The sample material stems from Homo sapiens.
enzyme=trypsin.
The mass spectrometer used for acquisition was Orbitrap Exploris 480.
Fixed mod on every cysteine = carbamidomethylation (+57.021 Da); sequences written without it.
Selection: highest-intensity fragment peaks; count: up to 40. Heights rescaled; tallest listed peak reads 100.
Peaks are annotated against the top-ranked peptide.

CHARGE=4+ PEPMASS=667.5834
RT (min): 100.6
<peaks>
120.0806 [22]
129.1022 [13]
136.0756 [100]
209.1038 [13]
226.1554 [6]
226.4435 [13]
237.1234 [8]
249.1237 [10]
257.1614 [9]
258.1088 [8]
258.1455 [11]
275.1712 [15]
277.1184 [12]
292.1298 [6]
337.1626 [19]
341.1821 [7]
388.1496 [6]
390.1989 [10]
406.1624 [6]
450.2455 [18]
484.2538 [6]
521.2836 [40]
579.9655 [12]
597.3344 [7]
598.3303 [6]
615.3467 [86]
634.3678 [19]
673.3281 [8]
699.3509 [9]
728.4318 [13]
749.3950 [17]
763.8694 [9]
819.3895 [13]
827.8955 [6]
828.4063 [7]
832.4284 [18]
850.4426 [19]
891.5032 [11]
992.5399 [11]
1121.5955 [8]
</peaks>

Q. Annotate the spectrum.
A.
136.0756	Imm-Y
615.3467	y_5
521.2836	b_5
120.0806	Imm-F
850.4426	b_8
337.1626	b_3
634.3678	b_6
450.2455	b_4
832.4284	b_8-18
749.3950	b_7
275.1712	y_2
728.4318	y_6
209.1038	b_2
129.1022	y_1-18
819.3895	y_13-17^2
277.1184	int EF
992.5399	y_8
258.1455	y_2-17
390.1989	y_3
249.1237	int EF-28
763.8694	y_12^2
699.3509	y_11^2
257.1614	y_2-18
258.1088	int QE
597.3344	y_5-18
341.1821	int PKD
388.1496	int EFE-18
226.1554	int PK
827.8955	y_13^2
292.1298	int YQ
406.1624	int EFE

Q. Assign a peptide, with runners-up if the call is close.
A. AHQLAIDTYQEFEETYIPKDQK
Certainty: high, 90%

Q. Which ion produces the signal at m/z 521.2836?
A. The ion b_5 accounts for m/z 521.2836: the first 5 residues (AHQLA), charge 1+.

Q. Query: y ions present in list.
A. y2, y3, y5, y6, y8, y11, y12 and y13.